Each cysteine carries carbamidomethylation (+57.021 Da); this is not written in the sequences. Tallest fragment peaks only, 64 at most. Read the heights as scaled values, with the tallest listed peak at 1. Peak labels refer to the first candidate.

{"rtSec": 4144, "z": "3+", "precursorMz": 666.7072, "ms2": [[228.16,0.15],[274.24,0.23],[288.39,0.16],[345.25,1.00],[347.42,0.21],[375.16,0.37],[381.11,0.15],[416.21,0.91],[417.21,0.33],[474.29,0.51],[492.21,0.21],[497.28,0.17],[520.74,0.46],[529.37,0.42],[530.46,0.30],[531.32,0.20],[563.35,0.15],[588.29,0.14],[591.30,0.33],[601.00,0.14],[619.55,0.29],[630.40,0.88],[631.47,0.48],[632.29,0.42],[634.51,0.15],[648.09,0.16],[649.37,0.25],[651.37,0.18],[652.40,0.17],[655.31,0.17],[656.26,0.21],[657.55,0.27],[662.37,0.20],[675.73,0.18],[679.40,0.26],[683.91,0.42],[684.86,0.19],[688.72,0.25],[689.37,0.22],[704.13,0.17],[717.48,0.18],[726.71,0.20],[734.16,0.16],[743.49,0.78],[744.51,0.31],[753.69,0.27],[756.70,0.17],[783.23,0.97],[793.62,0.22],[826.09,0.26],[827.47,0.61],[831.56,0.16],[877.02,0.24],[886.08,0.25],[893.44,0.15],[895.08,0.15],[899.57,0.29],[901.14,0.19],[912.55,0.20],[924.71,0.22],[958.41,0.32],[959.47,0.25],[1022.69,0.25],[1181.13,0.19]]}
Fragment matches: 228.16: b2; 274.24: y2; 345.25: y3; 375.16: b3; 416.21: y4; 417.21: y4 iso1; 474.29: b4; 520.74: y10++; 529.37: y5; 619.55: b13-H2O++; 630.40: y6; 631.47: y6 iso1; 655.31: y13++; 683.91: y14++; 689.37: b7; 743.49: y7; 744.51: y7 iso1; 827.47: b17++; 886.08: y18++; 912.55: b19++; 958.41: b10; 959.47: b10 iso1; 1022.69: y10-H2O
Likeliest peptide: VQFVGTGPGDPSLLTIAAVR (confident, 99%)
Modifications: none
Elemental formula: C90H148N24O27
Mass error: +2.6 ppm
Bond coverage: 13 of 19

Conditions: The sample was prepared from Cutibacterium granulosum DSM 20700. Protease: trypsin. Run on Orbitrap Fusion Lumos, fragmented with CID. Low-resolution MS/MS; allow 0.5 m/z on fragment masses.